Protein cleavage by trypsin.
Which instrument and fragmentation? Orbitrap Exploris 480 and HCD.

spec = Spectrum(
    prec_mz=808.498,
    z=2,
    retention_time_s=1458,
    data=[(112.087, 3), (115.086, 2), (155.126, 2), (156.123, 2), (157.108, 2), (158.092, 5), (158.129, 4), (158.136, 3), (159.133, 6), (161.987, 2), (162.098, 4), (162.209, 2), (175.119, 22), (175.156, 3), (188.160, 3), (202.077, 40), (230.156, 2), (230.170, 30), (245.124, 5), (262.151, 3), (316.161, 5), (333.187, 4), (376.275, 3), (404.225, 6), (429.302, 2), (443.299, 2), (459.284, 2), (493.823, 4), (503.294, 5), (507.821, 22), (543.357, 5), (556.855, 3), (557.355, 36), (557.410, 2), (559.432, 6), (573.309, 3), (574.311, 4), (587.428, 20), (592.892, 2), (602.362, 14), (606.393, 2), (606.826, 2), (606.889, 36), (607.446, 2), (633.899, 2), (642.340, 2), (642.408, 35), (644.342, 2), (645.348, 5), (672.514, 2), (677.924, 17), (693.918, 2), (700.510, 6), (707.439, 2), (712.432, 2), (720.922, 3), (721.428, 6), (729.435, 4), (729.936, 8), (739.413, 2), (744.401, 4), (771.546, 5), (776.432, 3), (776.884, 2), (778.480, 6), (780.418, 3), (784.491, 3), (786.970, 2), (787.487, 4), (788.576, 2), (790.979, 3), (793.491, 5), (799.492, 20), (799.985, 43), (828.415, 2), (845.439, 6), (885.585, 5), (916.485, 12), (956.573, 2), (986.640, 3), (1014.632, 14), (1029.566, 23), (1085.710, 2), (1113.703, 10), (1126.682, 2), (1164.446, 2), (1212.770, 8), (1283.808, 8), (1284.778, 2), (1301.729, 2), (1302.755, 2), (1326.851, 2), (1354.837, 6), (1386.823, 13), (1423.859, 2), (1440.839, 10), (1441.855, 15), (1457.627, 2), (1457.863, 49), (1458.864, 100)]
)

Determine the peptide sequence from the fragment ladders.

The precursor at m/z 808.498 with charge 2+ has a neutral mass of 1614.981 Da.

y ladder, read from the C-terminal end, beginning with water plus a proton (19.018):
y1 175.119: +156.101 = R
y2 262.151: +87.032 = S
y3 333.187: +71.036 = A
y4 404.225: +71.038 = A
y5 503.294: +99.069 = V
y6 602.362: +99.068 = V
y8 845.439: +243.077 = maybe D + Q, or E + N; order not shown
y9 916.485: +71.046 = A
y10 1029.566: +113.081 = L/I
Spacing between the final y ion and MH+: 586.42 = K(+229.16) with the terminal +229.16

Reading from the N-terminal end, the b series starts at a proton (1.007):
b1 587.428: +586.421 = K(+229.16) with the terminal +229.16
b2 700.510: +113.082 = L/I
b3 771.546: +71.036 = A
b4 885.585: +114.039 = N
b5 1014.632: +129.047 = E
b6 1113.703: +99.071 = V
b7 1212.770: +99.067 = V
b8 1283.808: +71.038 = A
b9 1354.837: +71.029 = A
From the end of the b ladder to the whole peptide (MH+, less water): 243.14 = maybe R + S; order not shown

Answer: the peptide is [TMT6plex]-K[TMT6plex]LANEVVAASR, with calculated mass 1614.982 Da. Telling L from I takes more than these masses.

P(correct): 99%
Fragment assignments: 175.119 is y1 | 262.151 is y2 | 333.187 is y3 | 404.225 is y4 | 503.294 is y5 | 602.362 is y6 | 845.439 is y8 | 916.485 is y9 | 1029.566 is y10 | 587.428 is b1 | 700.510 is b2 | 771.546 is b3 | 885.585 is b4 | 1014.632 is b5 | 507.821 is b5²⁺ | 1113.703 is b6 | 557.355 is b6²⁺ | 1212.770 is b7 | 606.889 is b7²⁺ | 1283.808 is b8 | 642.408 is b8²⁺ | 1354.837 is b9 | 677.924 is b9²⁺ | 157.108 is y1-H2O | 158.092 is y1-NH3 | 245.124 is y2-NH3 | 316.161 is y3-NH3 | 828.415 is y8-NH3 | 633.899 is b8-NH3²⁺ | 1423.859 is b10-H2O | 712.432 is b10-H2O²⁺ | 559.432 is a1 | 672.514 is a2 | 986.640 is a5 | 1085.710 is a6 | 1326.851 is a9 | 799.492 is precursor-H2O²⁺ | 799.985 is precursor-NH3²⁺ | 112.087 is R-NH3 immonium | 230.170 is cleaved tag